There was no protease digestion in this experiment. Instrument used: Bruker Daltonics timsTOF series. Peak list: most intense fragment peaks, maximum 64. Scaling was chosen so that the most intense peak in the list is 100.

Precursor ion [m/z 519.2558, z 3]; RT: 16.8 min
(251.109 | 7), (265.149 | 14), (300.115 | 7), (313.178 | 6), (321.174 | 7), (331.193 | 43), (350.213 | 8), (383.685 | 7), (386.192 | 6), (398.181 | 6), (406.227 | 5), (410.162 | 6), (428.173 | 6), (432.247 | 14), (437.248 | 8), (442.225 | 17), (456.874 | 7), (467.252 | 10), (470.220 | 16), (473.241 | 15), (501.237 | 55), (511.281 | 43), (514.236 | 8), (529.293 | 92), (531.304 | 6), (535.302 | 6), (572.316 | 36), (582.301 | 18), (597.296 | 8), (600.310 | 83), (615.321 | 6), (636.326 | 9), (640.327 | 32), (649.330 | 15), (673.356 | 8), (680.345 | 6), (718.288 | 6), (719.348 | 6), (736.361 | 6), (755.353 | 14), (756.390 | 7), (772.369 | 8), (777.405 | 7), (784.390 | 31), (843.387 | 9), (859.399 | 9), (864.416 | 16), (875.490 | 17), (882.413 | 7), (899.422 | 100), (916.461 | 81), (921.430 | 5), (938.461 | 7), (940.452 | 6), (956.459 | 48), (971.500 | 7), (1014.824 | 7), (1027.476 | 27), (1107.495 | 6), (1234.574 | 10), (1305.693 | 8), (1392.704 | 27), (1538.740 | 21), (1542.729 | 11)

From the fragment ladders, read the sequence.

The precursor ion at m/z 519.2558 carries charge 3+, so its neutral mass is 1554.746 Da.

From the C-terminus, the y series, with water plus one proton (19.018) as its origin:
y? 331.193: +312.175 = an unread stretch
y? 432.247: +101.054 = T
y? 529.293: +97.046 = P
y? 772.369: +243.076 = possibly D + Q, or E + N
y? 859.399: +87.030 = S
y? 956.459: +97.060 = P
y? 1392.704: +436.245 = an unread stretch
Remainder from the last y ion to MH+: 163.05 = Y

From the N-terminus, the b series, with one proton (1.007) as its origin:
b2 251.109: +250.102 = possibly S + Y
b4 501.237: +250.128 = possibly H + L/I
b5 600.310: +99.073 = V
b7 784.390: +184.080 = possibly P + S
b8 899.422: +115.032 = D
b9 1027.476: +128.054 = Q

b 251.109 plus y 1392.704 differs from the neutral mass plus two protons by 87.05 = S

These singly charged ions give only part of the sequence: YS<gap 250.128>VPSDQPT<gap 312.175>.

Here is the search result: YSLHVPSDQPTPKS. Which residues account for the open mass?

250.128 Da is LH, whose residues add up to 250.143.
312.175 Da is PKS, whose residues add up to 312.180.
The whole peptide comes to 1554.768 Da, against 1554.746 measured.

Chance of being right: 99%
Marked peaks: 899.42 -> b8 | 529.29 -> y5 | 600.31 -> b5 | 501.24 -> b4 | 956.46 -> y9 | 331.19 -> y3 | 511.28 -> y5-18 | 572.32 -> a5 | 640.33 -> y6-17 | 784.39 -> b7 | 1392.70 -> y13 | 1027.48 -> b9 | 582.30 -> b5-18 | 470.22 -> y9-17^2 | 473.24 -> a4 | 755.35 -> y7-17 | 432.25 -> y4 | 265.15 -> y5^2 | 859.40 -> y8 | 514.24 -> b9^2 | 1305.69 -> y12 | 350.21 -> LHV internal | 772.37 -> y7 | 437.25 -> SLHV internal | 383.69 -> b7-18^2 | 756.39 -> a7 | 251.11 -> b2 | 300.12 -> PSD internal | 938.46 -> y9-18 | 428.17 -> PSDQ internal | 1107.50 -> b10-17 | 313.18 -> y3-18